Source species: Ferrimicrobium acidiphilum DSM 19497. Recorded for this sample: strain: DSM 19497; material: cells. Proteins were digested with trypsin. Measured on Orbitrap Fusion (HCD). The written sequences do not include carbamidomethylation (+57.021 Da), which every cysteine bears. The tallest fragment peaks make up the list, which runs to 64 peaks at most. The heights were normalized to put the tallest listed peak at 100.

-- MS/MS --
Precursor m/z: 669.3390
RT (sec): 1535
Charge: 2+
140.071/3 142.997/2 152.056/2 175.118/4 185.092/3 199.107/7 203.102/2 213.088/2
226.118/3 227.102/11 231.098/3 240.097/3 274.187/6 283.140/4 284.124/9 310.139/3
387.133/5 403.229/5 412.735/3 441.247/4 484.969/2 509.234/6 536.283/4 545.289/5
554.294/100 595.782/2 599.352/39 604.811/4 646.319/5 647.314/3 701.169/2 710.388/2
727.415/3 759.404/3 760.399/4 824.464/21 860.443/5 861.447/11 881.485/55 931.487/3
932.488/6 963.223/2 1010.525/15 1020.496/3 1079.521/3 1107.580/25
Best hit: ETPEGPQPVEVR (0.99)
Modified residues: none | Chemical formula: C57H92N16O21 | Calculated monoisotopic mass: 1336.6623 Da | Precursor error: +0.9 ppm | Explained intensity: 82% | Bonds covered: 10 of 11 | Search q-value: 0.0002 | Protein: Uncharacterized protein (FEAC_01460, A0A0D8FYK0) | Protein positions: 43-54 | Protein's organism: Ferrimicrobium acidiphilum | Specificity: one end was not made by the enzyme | Order not fixed by the main ion series: P8-V9
Peak annotations: y1 = 175.118, y2 = 274.187, y3 = 403.229, y5 = 599.352, y6 = 727.415, y7 = 824.464, y7++ = 412.735, y8 = 881.485, y8++ = 441.247, y9 = 1010.525, y10 = 1107.580, y10++ = 554.294, y11++ = 604.811, b2 = 231.098, y6-NH3 = 710.388, y10-H2O++ = 545.289, b2-H2O = 213.088, b3-H2O = 310.139, a2 = 203.102, int(TP) = 199.107, int(PQ) = 226.118, int(PE) = 227.102, int(GPQ) = 283.140, int(PEG) = 284.124, int(PEGPQ) = 509.234